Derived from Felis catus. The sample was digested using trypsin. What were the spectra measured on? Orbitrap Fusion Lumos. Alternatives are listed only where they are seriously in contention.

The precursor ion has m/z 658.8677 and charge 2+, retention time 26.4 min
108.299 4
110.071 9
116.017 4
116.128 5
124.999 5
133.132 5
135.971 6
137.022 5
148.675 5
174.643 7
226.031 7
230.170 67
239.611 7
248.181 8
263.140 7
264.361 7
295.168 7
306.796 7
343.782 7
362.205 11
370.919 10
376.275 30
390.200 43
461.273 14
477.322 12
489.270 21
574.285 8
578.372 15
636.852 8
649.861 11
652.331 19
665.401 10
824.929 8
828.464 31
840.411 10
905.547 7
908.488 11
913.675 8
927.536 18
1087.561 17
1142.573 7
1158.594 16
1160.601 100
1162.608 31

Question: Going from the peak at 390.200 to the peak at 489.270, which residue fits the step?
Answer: The residue mass of valine (V) is 99.068, which matches the gap of 99.070.

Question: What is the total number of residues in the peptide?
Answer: Number of residues: 7.

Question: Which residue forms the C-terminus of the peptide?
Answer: Lysine [K].

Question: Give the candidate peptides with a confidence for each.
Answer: [+229.1629]-C[+57.0215]VYSTTK[+229.1629] (99%)

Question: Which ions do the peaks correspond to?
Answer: 376.275 y1 | 477.322 y2 | 578.372 y3 | 665.401 y4 | 828.464 y5 | 927.536 y6 | 390.200 b1 | 489.270 b2 | 652.331 b3 | 840.411 b5 | 362.205 a1 | 461.273 a2 | 649.861 p-H2O++ | 230.170 whole tag